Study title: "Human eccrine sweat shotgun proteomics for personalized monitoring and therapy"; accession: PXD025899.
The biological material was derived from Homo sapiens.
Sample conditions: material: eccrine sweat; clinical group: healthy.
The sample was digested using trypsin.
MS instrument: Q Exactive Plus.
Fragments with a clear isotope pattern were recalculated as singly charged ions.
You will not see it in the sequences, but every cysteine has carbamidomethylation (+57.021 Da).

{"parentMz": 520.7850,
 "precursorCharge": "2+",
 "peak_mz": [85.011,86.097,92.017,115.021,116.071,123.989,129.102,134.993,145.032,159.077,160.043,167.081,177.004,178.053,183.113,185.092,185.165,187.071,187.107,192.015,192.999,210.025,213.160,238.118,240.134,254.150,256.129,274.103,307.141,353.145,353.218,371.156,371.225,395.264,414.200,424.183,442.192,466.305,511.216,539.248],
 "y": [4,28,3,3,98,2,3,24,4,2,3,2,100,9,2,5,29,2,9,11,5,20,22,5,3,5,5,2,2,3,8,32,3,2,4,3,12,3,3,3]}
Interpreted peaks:
116.071	y1
187.107	y2
213.160	b2
442.192	y5-H2O
539.248	y6-H2O
395.264	b4-H2O
466.305	b5-H2O
185.165	a2
159.077	internal SA
167.081	internal PS-H2O
185.092	internal PS
187.071	internal AD
238.118	internal SAP-H2O
256.129	internal SAP
274.103	internal SAD
371.156	internal PSAD
86.097	immonium L/I
Putative IDs:
* VIISAPSADAP (60%)